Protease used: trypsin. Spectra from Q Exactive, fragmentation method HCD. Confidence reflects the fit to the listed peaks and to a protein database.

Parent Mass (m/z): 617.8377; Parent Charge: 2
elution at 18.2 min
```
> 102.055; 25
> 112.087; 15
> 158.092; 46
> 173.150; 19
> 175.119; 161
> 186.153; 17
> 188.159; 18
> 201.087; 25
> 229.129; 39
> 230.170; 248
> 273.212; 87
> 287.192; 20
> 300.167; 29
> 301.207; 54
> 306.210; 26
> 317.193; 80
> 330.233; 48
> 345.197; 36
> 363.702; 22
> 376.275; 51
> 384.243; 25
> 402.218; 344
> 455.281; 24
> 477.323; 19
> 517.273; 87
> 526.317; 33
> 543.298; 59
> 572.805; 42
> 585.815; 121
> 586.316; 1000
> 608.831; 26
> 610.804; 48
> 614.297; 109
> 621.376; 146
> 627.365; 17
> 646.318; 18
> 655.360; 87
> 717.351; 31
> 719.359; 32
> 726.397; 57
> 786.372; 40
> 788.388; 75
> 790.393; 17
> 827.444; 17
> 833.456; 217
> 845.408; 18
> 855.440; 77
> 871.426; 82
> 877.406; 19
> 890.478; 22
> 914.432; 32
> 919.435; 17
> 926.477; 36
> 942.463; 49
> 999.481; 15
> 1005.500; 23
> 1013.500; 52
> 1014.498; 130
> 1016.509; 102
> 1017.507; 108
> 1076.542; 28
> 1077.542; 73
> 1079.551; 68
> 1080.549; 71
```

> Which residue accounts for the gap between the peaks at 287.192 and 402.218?
The observed gap, 115.026, agrees with the residue mass of aspartate (D), 115.027.

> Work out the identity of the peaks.
y1 376.275
y2 477.323
y4 621.376
y6 833.456
b1 287.192
b2 402.218
b4 614.297
precursor-H2O++ 608.831
cleaved tag 230.170

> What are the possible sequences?
* (+229.16)-GDPDGSTK(+229.16): 0.98
Apparently also in the isolation window: (+229.16)-AM(+15.99)AAEAEAAR/2 at m/z 618.32, with y1 175.119, y3 317.193, y5 517.273, y6 646.318, y7 717.351, b5 719.359, y8 788.388, b6 790.393, b7 919.435